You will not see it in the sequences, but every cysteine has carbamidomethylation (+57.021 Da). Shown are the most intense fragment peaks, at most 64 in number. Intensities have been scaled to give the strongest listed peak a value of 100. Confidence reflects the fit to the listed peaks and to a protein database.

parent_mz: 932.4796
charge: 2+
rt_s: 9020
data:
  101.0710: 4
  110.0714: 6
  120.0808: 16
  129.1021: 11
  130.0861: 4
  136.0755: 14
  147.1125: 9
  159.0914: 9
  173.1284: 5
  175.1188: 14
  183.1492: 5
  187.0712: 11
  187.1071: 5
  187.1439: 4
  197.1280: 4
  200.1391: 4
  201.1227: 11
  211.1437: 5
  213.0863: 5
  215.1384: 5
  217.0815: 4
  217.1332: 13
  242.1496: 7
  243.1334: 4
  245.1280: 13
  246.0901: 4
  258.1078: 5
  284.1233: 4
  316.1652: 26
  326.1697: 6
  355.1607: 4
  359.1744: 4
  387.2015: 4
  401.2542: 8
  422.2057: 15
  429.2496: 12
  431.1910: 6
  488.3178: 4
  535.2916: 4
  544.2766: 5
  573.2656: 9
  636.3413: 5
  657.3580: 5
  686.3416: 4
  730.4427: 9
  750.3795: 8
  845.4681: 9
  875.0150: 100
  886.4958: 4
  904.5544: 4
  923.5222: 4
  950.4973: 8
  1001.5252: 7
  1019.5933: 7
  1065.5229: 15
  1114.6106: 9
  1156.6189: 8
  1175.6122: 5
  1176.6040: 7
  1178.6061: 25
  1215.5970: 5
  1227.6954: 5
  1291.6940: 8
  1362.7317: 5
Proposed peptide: DAAPFAILDSINTIM[+15.9949]QK
Posterior probability: 99%
PTMs: oxidation on M15
Molecular formula: C82H134N20O27S
Theoretical neutral mass: 1862.9448 Da
Precursor error: -0.1 ppm
Matched intensity: 41%
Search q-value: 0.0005
Order taken from the database: D1-A2, S10-I11, M15-Q16
Ions assigned: {"imm(Q)": 101.0710, "imm(F)": 120.0808, "y1-H2O": 129.1021, "y1-NH3": 130.0861, "y1": 147.1125, "b2": 187.0712, "b3": 258.1078, "int APF": 316.1652, "b4": 355.1607, "int AAPF": 387.2015, "y3": 422.2057, "int PFAI": 429.2496, "y4": 535.2916, "b6": 573.2656, "y5": 636.3413, "int PFAILD": 657.3580, "y6": 750.3795, "y8-CH4SO": 886.4958, "y8": 950.4973, "y9-CH4SO": 1001.5252, "y9": 1065.5229, "y10-CH4SO": 1114.6106, "y10": 1178.6061, "y11-CH4SO": 1227.6954, "y11": 1291.6940, "y12": 1362.7317}

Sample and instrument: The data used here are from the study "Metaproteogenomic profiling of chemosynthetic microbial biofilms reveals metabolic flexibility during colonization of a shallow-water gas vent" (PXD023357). The sample: organism: microbial mat metagenome (Epsilon- and Gammaproteobacteria); material: filamentous microbial biofilm; setting: shallow-water marine gas vent, about 3 m depth; extract: total protein, Laemmli buffer and urea, in-gel trypsin digest; method: label-free nanoLC-MS/MS, C18, Q Exactive HF, data-dependent acquisition. The peptides come from proteins digested with trypsin.